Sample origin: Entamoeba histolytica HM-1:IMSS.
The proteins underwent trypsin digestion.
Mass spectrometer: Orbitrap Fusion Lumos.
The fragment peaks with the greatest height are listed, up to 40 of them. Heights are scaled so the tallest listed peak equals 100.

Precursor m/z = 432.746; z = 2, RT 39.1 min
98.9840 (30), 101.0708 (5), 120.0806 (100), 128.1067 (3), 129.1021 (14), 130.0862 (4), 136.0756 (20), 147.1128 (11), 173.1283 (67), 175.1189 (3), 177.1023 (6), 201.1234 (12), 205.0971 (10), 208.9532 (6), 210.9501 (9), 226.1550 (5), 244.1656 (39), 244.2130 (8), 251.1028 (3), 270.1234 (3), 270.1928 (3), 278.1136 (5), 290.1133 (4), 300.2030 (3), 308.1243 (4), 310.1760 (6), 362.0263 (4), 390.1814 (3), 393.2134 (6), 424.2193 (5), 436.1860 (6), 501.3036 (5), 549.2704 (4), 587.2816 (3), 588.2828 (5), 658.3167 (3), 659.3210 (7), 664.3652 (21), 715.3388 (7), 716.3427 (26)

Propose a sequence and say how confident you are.
1. TVYSGIPK - high, 99%

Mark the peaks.
147.1128: y(1), 244.1656: y(2), 501.3036: y(5), 664.3652: y(6), 201.1234: b(2), 129.1021: y(1)-H2O, 130.0862: y(1)-NH3, 226.1550: y(2)-H2O, 173.1283: a(2), 290.1133: int. YSG-H2O, 308.1243: int. YSG, 136.0756: Imm-Y
Likely co-fragmented peptide: FGAYNYK [z=2] - 205.0971: b(2), 310.1760: y(2), 424.2193: y(3), 587.2816: y(4), 658.3167: y(5), 715.3388: y(6)